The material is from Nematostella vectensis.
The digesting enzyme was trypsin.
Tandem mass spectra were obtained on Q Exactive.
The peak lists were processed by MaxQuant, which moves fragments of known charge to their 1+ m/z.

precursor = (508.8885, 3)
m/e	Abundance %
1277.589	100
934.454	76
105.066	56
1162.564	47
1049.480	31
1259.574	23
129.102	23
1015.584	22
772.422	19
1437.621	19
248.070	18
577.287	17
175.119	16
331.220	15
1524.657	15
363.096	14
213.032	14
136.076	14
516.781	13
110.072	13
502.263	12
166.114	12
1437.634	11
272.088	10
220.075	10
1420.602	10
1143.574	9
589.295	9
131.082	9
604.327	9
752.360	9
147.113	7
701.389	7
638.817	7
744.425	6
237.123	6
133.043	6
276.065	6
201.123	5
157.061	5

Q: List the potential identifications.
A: SC[Carbamidomethyl]DLDGKGDMDRR
ID confidence: 99%
Lower-ranked matches: none

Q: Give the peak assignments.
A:
ion	m/z
y1+	175.119
y2+	331.220
y2++	166.114
y4+	577.287
y8+	934.454
y9+	1049.480
y10+	1162.564
y11+	1277.589
y12+	1437.621
b2+	248.070
b3+	363.096
y11-H2O+	1259.574
y12-NH3+	1420.602
a2+	220.075
parent+	1524.657
int C[Carbamidomethyl]D	276.065
immonium C(cam)	133.043

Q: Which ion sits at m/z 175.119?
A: Ion: y1+. m/z: 175.119. Corresponds to the last residue (R), charge 1+.

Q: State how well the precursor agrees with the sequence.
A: The error is -1.3 ppm relative to the theoretical m/z of 508.8892.

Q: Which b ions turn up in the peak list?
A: b2 and b3.